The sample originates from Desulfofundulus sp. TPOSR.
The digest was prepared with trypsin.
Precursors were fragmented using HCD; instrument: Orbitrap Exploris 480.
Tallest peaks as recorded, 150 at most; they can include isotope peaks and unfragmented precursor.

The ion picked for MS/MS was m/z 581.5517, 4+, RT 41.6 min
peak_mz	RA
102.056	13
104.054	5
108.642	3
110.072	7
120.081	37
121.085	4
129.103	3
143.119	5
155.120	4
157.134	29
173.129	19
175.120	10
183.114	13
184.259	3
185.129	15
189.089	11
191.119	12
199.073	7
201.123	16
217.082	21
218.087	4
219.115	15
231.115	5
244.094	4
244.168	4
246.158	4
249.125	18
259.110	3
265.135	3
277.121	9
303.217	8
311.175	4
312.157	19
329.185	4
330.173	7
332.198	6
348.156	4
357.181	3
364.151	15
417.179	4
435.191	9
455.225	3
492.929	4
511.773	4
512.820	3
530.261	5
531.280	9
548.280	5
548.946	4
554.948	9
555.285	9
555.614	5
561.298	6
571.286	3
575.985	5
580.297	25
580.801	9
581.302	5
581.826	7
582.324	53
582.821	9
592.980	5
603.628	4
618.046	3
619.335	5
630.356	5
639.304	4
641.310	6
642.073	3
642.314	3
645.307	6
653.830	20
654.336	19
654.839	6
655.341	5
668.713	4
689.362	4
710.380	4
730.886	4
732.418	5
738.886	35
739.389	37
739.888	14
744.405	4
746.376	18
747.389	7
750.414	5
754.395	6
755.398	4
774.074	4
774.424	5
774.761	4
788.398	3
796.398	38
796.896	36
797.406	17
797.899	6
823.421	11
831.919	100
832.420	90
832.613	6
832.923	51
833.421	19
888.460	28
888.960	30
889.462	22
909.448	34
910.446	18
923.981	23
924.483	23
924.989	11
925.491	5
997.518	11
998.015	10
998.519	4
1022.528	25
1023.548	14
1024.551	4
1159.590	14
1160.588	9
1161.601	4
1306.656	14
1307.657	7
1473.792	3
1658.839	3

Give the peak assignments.
y_1 175.12
y_2 303.22
y_4 561.30
y_5 689.36
y_6 746.38
y_7 909.45
y_7^2 455.23
y_8 1022.53
y_8^2 511.77
y_9 1159.59
y_10 1306.66
y_10^2 653.83
y_11^2 710.38
y_12^2 738.89
y_12^3 492.93
y_13^2 796.40
y_13^3 531.28
y_14^2 831.92
y_14^3 554.95
y_15^2 888.46
y_16^2 923.98
y_17^2 997.52
b_2 201.12
b_3 330.17
b_5 548.28
y_9-18^2 571.29
y_14-17^2 823.42
b_2-18 183.11
b_3-18 312.16
b_5-18 530.26
a_2 173.13
int. AI-28 157.13
int. AI 185.13
int. SE-28 189.09
int. FA-28 191.12
int. SE-18 199.07
int. SE 217.08
int. FA 219.12
int. ADG 244.09
int. EF-28 249.13
int. EF-18 259.11
int. EF 277.12
int. FAI 332.20
int. EFA 348.16
int. IADG 357.18
int. SEF 364.15
int. SEFA 435.19
imm(E) 102.06
imm(H) 110.07
imm(F) 120.08
imm(F) 13C 121.09
int. SE 13C 218.09
y_14^3 13C 555.29
y_14^3 13C2 555.61
y_10^2 13C 654.34
y_10^2 13C2 654.84
y_10^2 13C3 655.34
y_12^2 13C 739.39
y_12^2 13C2 739.89
y_13^2 13C 796.90
y_14^2 13C 832.42
y_14^2 13C2 832.92
y_14^2 13C3 833.42
y_15^2 13C 888.96
y_15^2 13C2 889.46
y_7 13C 910.45
y_16^2 13C 924.48
y_16^2 13C2 924.99
y_16^2 13C3 925.49
y_17^2 13C 998.02
y_17^2 13C2 998.52
y_9 13C 1160.59
y_9 13C2 1161.60
y_10 13C 1307.66

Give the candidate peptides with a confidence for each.
LSEFAIADGIFHLYGQEEKR (firm)

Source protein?
non-specific serine/threonine protein kinase (SAMN02745219_01301, A0A1M6EVT3, Desulfofundulus thermosubterraneus), residues 168 to 187.